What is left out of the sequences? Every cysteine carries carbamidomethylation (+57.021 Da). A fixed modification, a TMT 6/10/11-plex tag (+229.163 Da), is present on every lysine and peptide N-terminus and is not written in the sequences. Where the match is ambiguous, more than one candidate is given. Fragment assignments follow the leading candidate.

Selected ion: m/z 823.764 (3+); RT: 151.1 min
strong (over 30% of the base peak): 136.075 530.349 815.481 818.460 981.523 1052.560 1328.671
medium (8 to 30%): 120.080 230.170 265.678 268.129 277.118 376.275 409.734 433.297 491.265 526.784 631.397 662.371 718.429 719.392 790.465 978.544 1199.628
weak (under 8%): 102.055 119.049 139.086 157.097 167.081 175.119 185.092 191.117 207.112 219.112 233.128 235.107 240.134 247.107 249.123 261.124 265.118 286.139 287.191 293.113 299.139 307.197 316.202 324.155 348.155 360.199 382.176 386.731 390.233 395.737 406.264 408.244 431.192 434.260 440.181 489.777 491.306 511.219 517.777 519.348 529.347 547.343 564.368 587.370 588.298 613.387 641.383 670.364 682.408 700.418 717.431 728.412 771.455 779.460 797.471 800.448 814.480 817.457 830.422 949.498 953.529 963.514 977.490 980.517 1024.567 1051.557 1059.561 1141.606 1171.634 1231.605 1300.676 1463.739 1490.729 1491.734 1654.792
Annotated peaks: 376.275 -> y(1), 433.297 -> y(2), 530.349 -> y(3), 265.678 -> y(3)++, 631.397 -> y(4), 316.202 -> y(4)++, 718.429 -> y(5), 815.481 -> y(6), 408.244 -> y(6)++, 978.544 -> y(7), 489.777 -> y(7)++, 1141.606 -> y(8), 287.191 -> b(1), 434.260 -> b(2), 547.343 -> b(3), 662.371 -> b(4), 719.392 -> b(5), 818.460 -> b(6), 981.523 -> b(7), 1052.560 -> b(8), 1199.628 -> b(9), 1328.671 -> b(10), 1491.734 -> b(11), 1654.792 -> b(12), 613.387 -> y(4)-H2O, 307.197 -> y(4)-H2O++, 700.418 -> y(5)-H2O, 797.471 -> y(6)-H2O, 800.448 -> b(6)-H2O, 963.514 -> b(7)-H2O, 406.264 -> a(2), 519.348 -> a(3), 790.465 -> a(6), 953.529 -> a(7), 1024.567 -> a(8), 1171.634 -> a(9), 1300.676 -> a(10), 1463.739 -> a(11), 157.097 -> internal GV, 167.081 -> internal PS-H2O, 185.092 -> internal PS, 191.117 -> internal AF-CO, 207.112 -> internal YA-CO, 219.112 -> internal AF, 233.128 -> internal YP-CO, 235.107 -> internal YA, 249.123 -> internal FE-CO, 261.124 -> internal YP, 265.118 -> internal EY-CO, 277.118 -> internal FE, 286.139 -> internal LDG, 293.113 -> internal EY, 348.155 -> internal AFE, 382.176 -> internal YAF, 440.181 -> internal FEY, 511.219 -> internal YAFE, 102.055 -> immonium E, 120.080 -> immonium F, 136.075 -> immonium Y, 230.170 -> whole tag
Potential peptides:
1) GFLDGVYAFEYYPSTPGK (99%)
Modifications: only the fixed ones
Chemical formula: C113[13C]8H171N21[15N]2O32
Monoisotopic mass: 2468.2670 Da
Bond coverage: 17 of 17
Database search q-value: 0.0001
Source protein: Calponin-homology (CH) domain-containing protein (FLNB, A0ABI7YC43)
Location: 505-522
Taxon: Felis catus

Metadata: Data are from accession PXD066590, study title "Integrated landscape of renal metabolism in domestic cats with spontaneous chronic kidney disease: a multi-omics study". This one is from Felis catus. Experimental condition: material: kidney medulla. The peptides result from digestion with trypsin. Run on Orbitrap Fusion Lumos.